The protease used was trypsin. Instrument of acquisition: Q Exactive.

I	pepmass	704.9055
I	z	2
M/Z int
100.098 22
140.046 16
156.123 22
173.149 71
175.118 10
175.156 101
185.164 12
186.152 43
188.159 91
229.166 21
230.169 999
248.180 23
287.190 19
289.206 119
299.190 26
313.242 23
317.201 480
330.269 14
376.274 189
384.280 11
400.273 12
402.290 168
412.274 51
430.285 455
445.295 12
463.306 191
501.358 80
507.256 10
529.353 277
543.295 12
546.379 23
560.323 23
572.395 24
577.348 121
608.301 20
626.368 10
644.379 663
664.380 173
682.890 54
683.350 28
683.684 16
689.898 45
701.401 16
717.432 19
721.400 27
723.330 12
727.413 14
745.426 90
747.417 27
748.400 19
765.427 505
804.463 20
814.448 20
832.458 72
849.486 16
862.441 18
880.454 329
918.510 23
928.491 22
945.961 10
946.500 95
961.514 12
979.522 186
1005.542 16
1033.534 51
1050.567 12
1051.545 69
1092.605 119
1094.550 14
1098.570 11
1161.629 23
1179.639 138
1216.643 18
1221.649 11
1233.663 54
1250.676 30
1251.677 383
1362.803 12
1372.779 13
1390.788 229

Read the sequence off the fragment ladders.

Precursor m/z 704.9055, charge 2+, neutral mass 1407.796 Da.

y series from the C-terminal end, starting value H2O + H+ (19.018):
y1 376.274: +357.256 = K(+229.16)
y2 463.306: +87.032 = S
y3 577.348: +114.042 = N
y4 664.380: +87.032 = S
y5 765.427: +101.047 = T
y6 880.454: +115.027 = D
y7 979.522: +99.068 = V
y8 1092.605: +113.083 = L/I
What is left from the last y ion to MH+: 316.20 = S with the terminal +229.16

b ladder, starting at 1.007 for a proton, read from the N-terminus:
b1 317.201: +316.194 = S with the terminal +229.16
b2 430.285: +113.084 = L/I
b3 529.353: +99.068 = V
b4 644.379: +115.026 = D
b5 745.426: +101.047 = T
b6 832.458: +87.032 = S
b7 946.500: +114.042 = N
b8 1033.534: +87.034 = S
Last b -> MH+ - H2O (whole peptide): 357.26 = K(+229.16)

The peptide matched here is (tmt)-SLVDTSNSK(tmt); its mass is calculated as 1407.798 Da. The masses do not tell L from I, so that choice is not read from the ladders.

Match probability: 99%
Labelled peaks: 376.274 y1 | 463.306 y2 | 577.348 y3 | 664.380 y4 | 765.427 y5 | 880.454 y6 | 979.522 y7 | 1092.605 y8 | 317.201 b1 | 430.285 b2 | 529.353 b3 | 644.379 b4 | 745.426 b5 | 832.458 b6 | 946.500 b7 | 1033.534 b8 | 445.295 y2-H2O | 560.323 y3-NH3 | 747.417 y5-H2O | 748.400 y5-NH3 | 862.441 y6-H2O | 961.514 y7-H2O | 412.274 b2-H2O | 626.368 b4-H2O | 727.413 b5-H2O | 814.448 b6-H2O | 928.491 b7-H2O | 289.206 a1 | 402.290 a2 | 501.358 a3 | 717.432 a5 | 804.463 a6 | 918.510 a7 | 1005.542 a8 | 230.169 whole tag